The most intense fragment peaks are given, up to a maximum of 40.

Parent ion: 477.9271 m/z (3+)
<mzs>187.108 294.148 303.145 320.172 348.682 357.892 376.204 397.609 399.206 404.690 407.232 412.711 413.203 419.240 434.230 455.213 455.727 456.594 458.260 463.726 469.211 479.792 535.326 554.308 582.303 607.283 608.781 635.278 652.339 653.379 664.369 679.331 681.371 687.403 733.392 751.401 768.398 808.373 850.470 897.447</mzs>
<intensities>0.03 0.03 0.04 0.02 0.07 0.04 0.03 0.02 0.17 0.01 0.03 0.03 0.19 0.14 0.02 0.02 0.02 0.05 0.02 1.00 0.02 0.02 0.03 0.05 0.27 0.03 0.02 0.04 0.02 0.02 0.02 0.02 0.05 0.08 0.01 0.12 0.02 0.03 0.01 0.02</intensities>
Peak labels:
| m/z | ion |
|---|---|
| 294.148 | y2 |
| 407.232 | y3 |
| 535.326 | y4 |
| 664.369 | y5 |
| 751.401 | y6 |
| 376.204 | y6++ |
| 850.470 | y7 |
| 419.240 | b3 |
| 582.303 | b4 |
| 681.371 | b5 |
| 768.398 | b6 |
| 897.447 | b7 |
| 687.403 | y6-CH4SO |
| 733.392 | y6-H2O |
| 554.308 | a4 |
| 653.379 | a5 |
| 456.594 | precursor-CH4SO+++ |
| 458.260 | int SEKI |
Candidates:
1) RVYYVSEKIM(ox)K	98%
Monoisotopic mass: 1430.7592 Da
Mass error: +0.2 ppm
Cleavages seen: 7 of 10
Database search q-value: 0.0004
Order not fixed by the main ion series: R1-Y3, M10-K11

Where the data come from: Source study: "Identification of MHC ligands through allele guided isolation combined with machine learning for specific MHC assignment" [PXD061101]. organism=Homo sapiens. The sample: strain: LP-1; material: cell line MHC class I immunopeptides; extract: sequential acetonitrile elution (mix). Proteolytic digestion was not part of the sample preparation. Recorded with HCD fragmentation (instrument: Q Exactive).